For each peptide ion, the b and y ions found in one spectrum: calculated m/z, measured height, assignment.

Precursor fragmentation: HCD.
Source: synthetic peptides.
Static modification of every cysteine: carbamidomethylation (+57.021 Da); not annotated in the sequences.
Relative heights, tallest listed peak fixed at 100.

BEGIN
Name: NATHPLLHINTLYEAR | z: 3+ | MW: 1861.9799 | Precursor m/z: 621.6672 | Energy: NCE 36
#m/z  int  ion
175.1190  28  y1+
186.0873  18  b2+
246.1561  57  y2+
287.1350  4  b3+
375.1987  8  y3+
424.1939  18  b4+
442.7405  9  b8++
499.2825  2  b9++
521.2466  9  b5+
538.2620  32  y4+
556.3040  2  b10++
558.7935  23  y9++
606.8278  3  b11++
615.3355  10  y10++
634.3307  12  b6+
651.3461  24  y5+
671.8775  2  y11++
720.4039  28  y12++
747.4148  38  b7+
752.3937  38  y6+
866.4366  100  y7+
884.4737  12  b8+
979.5208  57  y8+
1116.5796  27  y9+
1229.6637  15  y10+
1439.8005  6  y12+
END

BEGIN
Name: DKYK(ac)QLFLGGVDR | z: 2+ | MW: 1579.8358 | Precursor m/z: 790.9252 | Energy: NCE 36
#m/z  int  ion
175.1190  69  y1+
244.1292  31  b2+
290.1459  8  y2+
407.1925  33  b3+
446.2358  9  y4+
503.2572  60  y5+
577.2980  16  b4+
616.3413  48  y6+
705.3566  6  b5+
733.4117  6  y12++
763.4097  88  y7+
818.4407  3  b6+
876.4938  92  y8+
1004.5524  100  y9+
1174.6578  88  y10+
1337.7212  50  y11+
END

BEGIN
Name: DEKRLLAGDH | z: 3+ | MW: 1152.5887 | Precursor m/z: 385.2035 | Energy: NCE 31
#m/z  int  ion
156.0768  100  y1+
200.0848  2  y4++
245.0768  5  b2+
265.1401  4  b4++
271.1037  9  y2+
321.6821  1  b5++
328.1252  14  y3+
378.2242  1  b6++
391.2194  11  y7++
399.1623  37  y4+
442.2534  3  b8++
455.2669  32  y8++
499.7669  4  b9++
512.2463  8  y5+
519.7881  8  y9++
529.2729  3  b4+
625.3304  4  y6+
642.3569  2  b5+
883.4996  3  b8+
END

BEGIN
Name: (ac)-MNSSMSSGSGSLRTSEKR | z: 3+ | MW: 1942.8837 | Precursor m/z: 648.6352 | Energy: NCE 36
#m/z  int  ion
175.1190  83  y1+
288.1013  27  b2+
303.2139  60  y2+
375.1333  7  b3+
519.2885  5  y4+
560.8071  5  y10++
589.3178  24  y11++
620.3362  10  y5+
632.8339  39  y12++
676.3499  100  y13++
741.8701  49  y14++
785.3861  40  y15++
828.9021  24  y16++
885.9236  15  y17++
END

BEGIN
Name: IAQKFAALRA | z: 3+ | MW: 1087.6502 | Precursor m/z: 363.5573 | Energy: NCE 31
#m/z  int  ion
185.1284  7  b2+
246.1561  4  y2+
359.2401  14  y3+
388.7425  10  y7++
430.2773  37  y4+
452.7718  2  y8++
488.2903  3  y9++
501.3144  63  y5+
588.3504  1  b5+
648.3828  100  y6+
776.4777  44  y7+
END

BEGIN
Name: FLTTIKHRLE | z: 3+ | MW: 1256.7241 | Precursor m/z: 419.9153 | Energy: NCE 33
#m/z  int  ion
148.0604  8  y1+
261.1598  14  b2+
277.6559  14  y4++
341.7034  29  y5++
398.2454  29  y6++
417.2456  25  y3+
448.7693  31  y7++
499.3007  83  b8++
554.3045  100  y4+
555.8428  32  b9++
682.3995  58  y5+
795.4835  23  y6+
896.5312  11  y7+
997.5942  2  b8+
END

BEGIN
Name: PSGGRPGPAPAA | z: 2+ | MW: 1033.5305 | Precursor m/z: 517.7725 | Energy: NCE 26
#m/z  int  ion
161.0921  2  y2+
185.0921  18  b2+
258.1448  74  y3+
353.6852  2  b8++
389.2037  19  b9++
437.7301  24  b10++
455.2361  12  b5+
473.2487  60  b11++
580.3090  9  y7+
609.3104  4  b7+
777.4002  100  b9+
793.4315  4  y9+
850.4530  45  y10+
937.4850  73  y11+
END

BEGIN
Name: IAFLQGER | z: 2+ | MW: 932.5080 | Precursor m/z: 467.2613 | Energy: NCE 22
#m/z  int  ion
175.1190  3  y1+
185.1284  53  b2+
304.1616  1  y2+
332.1969  23  b3+
361.1830  20  y3+
375.2007  43  y6++
410.7192  5  y7++
445.2809  6  b4+
489.2416  41  y4+
573.3395  3  b5+
602.3256  37  y5+
749.3940  100  y6+
820.4312  36  y7+
END

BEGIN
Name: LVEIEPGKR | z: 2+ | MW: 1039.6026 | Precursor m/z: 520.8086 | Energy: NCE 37
#m/z  int  ion
175.1190  21  y1+
213.1598  38  b2+
229.1477  6  y4++
303.2139  2  y2+
342.2024  16  b3+
350.2110  2  y6++
360.2354  3  y3+
414.7323  2  y7++
457.2881  100  y4+
464.2665  3  y8++
586.3307  25  y5+
699.4148  39  y6+
828.4574  86  y7+
927.5258  11  y8+
END

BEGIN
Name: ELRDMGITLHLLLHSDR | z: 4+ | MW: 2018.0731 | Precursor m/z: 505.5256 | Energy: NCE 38
#m/z  int  ion
175.1190  53  y1+
257.6221  22  y4++
290.1459  5  y2+
314.1641  7  y5++
330.8542  19  y8+++
368.5489  2  y9+++
370.7061  5  y6++
377.1779  61  y3+
399.2350  6  b3+
402.2314  2  y10+++
427.2481  12  y7++
458.7315  2  b8++
495.7776  54  y8++
514.2368  69  y4+
583.8030  18  b10++
602.8435  8  y10++
627.3209  56  y5+
640.3450  8  b11++
645.3025  8  b5+
687.8962  2  y12++
696.8870  2  b12++
702.3239  100  b6+
740.4050  82  y6+
815.4080  23  b7+
853.4890  61  y7+
916.4557  13  b8+
990.5479  11  y8+
1029.5398  19  b9+
END